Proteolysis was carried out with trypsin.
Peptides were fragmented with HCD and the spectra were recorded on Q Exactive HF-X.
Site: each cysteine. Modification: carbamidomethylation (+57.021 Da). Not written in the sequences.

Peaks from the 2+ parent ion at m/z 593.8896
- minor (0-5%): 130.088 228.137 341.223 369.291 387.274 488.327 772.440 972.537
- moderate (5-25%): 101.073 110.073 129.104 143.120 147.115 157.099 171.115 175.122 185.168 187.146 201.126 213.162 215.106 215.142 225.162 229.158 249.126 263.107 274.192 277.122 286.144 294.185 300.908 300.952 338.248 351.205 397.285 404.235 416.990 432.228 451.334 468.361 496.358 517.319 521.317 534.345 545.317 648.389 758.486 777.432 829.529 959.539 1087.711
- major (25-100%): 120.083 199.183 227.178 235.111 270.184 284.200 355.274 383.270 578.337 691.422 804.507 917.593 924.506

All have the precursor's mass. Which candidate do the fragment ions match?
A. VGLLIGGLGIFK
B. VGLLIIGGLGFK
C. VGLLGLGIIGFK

VGLLIIGGLGFK, candidate B. Matches (b and y ions) = 9 for A, 12 for B and 8 for C.

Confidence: firm, 99%
Fragment annotation:
ion	m/z
immonium F	120.08
a2	129.10
y1-NH3	130.09
int GL-CO	143.12
y1	147.12
b2	157.10
int GL	171.12
int LL-CO	199.18
int LL	227.18
int IGG	228.14
b3	270.18
int GLL	284.20
y2	294.19
int IIGG	341.22
y3	351.21
a4	355.27
b4	383.27
int GLLI	397.29
a5	468.36
b5	496.36
y5	521.32
y6	578.34
y7	691.42
y8	804.51
y9	917.59
y11	1087.71